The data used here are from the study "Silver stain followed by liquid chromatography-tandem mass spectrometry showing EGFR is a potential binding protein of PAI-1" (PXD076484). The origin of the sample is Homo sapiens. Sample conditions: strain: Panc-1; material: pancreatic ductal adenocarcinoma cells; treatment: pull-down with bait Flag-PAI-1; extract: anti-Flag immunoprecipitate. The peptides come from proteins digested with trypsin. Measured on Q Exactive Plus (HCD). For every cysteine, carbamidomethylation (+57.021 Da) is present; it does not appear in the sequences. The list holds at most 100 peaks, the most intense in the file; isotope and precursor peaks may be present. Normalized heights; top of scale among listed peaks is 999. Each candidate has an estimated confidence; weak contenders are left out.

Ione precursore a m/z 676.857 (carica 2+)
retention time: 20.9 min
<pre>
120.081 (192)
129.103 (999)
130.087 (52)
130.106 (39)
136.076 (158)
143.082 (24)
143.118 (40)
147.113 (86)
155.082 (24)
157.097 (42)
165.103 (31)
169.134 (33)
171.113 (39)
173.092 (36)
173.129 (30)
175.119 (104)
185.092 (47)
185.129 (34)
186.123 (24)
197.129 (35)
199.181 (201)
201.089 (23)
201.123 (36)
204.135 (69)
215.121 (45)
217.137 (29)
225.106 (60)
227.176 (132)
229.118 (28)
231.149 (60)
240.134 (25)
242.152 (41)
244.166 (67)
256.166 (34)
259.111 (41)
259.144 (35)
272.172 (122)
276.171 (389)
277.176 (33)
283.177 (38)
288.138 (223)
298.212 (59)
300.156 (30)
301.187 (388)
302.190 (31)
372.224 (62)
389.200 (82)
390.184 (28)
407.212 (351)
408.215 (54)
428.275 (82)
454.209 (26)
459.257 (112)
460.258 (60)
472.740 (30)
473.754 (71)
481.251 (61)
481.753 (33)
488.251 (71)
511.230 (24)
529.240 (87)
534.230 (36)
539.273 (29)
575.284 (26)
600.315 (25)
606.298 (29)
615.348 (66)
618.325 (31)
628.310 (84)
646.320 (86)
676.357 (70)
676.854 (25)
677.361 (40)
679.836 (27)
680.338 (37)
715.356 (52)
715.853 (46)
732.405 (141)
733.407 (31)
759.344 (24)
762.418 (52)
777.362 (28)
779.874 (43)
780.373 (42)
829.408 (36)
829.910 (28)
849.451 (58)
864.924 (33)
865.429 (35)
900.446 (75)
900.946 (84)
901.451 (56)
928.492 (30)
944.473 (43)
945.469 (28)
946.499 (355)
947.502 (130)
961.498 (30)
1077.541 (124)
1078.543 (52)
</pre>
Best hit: FKMPSFGVSAPGK (99%)
Calculated mass: 1351.6958 Da
Intensity explained: 54%
Cleavages seen: 10 of 12
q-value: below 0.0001
Protein match: Protein AHNAK2 (AHNAK2, Q8IVF2)
What each peak is: 147.113: y1, 204.135: y2, 301.187: y3, 372.224: y4, 459.257: y5, 615.348: y7, 762.418: y8, 849.451: y9, 946.499: y10, 473.754: y10^2, 1077.541: y11, 539.273: y11^2, 276.171: b2, 407.212: b3, 129.103: y1-H2O, 130.087: y1-NH3, 186.123: y2-H2O, 283.177: y3-H2O, 928.492: y10-H2O, 259.144: b2-NH3, 389.200: b3-H2O, 390.184: b3-NH3, 676.854: parent^2, 488.251: int PSFGV, 575.284: int PSFGVS, 120.081: immonium F, 130.106: y1-H2O M+1, 277.176: b2 M+1, 302.190: y3 M+1, 408.215: b3 M+1, 460.258: y5 M+1, 677.361: parent^2 M+1, 947.502: y10 M+1, 1078.543: y11 M+1